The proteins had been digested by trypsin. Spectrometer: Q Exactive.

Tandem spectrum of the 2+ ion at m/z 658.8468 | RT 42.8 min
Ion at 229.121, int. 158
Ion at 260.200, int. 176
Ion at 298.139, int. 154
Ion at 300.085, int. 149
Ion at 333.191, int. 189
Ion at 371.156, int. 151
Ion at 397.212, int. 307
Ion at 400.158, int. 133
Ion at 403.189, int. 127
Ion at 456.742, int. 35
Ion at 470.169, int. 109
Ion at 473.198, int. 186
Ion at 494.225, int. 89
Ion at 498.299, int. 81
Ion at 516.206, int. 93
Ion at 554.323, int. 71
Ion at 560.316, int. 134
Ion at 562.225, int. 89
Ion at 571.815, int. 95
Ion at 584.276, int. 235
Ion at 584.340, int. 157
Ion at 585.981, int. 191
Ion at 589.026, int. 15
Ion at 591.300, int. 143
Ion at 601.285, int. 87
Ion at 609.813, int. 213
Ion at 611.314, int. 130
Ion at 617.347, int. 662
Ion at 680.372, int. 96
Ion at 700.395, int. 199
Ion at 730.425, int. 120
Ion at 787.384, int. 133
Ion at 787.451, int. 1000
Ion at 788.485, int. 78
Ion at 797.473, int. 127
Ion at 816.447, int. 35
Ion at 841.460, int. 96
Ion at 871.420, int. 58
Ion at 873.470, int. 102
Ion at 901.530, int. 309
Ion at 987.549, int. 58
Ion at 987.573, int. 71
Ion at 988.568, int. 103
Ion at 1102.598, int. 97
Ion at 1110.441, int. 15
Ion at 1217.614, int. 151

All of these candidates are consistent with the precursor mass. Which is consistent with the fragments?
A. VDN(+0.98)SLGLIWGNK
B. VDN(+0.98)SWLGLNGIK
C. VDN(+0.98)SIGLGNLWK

VDN(+0.98)SIGLGNLWK, candidate C. Matched b and y ions: 6 for A, 4 for B and 9 for C.

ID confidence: good, 95%
Explained peaks:
333.191 y2
560.316 y4
617.347 y5
730.425 y6
787.451 y7
871.420 b9
987.573 y9
1102.598 y10
1217.614 y11